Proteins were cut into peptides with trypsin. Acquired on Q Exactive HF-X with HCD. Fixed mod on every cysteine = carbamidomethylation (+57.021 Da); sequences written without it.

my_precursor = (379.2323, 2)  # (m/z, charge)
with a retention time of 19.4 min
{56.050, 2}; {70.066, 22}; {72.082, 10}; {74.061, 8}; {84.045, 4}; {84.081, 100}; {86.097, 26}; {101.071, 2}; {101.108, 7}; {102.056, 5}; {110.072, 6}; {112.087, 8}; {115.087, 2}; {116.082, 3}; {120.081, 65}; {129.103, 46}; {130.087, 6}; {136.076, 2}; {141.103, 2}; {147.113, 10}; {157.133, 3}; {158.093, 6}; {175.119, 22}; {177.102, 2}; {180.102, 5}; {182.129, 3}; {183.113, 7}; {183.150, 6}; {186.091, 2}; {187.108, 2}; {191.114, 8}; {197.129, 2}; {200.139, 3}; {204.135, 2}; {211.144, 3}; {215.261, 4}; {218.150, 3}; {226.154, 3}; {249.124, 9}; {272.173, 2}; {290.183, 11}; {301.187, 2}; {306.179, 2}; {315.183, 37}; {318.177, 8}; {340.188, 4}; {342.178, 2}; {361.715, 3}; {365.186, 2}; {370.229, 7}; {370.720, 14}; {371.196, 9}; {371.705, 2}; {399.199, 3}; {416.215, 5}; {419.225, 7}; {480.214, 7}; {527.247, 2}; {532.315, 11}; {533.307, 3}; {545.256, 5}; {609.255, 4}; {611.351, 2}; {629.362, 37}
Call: KAEKPGK
Certainty: 0.65
Alternative assignments: KAPEKGK (prob. 0.10); another sequence or form (prob. 0.25)
Another sequence also explains some of the peaks.
Observed mass: 756.450 Da
Interpreted peaks (best match): 70.07 = immonium P, 84.05 = immonium E-18, 84.08 = immonium K-17, 101.11 = a1, 102.06 = immonium E, 129.10 = y1-18, 130.09 = y1-17, 147.11 = y1, 182.13 = b2-18, 183.11 = b2-17, 187.11 = y2-17, 200.14 = b2, 204.14 = y2, 301.19 = y3, 306.18 = b6^2+, 315.18 = y6^2+, 370.23 = parent-18^2+, 370.72 = parent-17^2+, 611.35 = b6, 629.36 = y6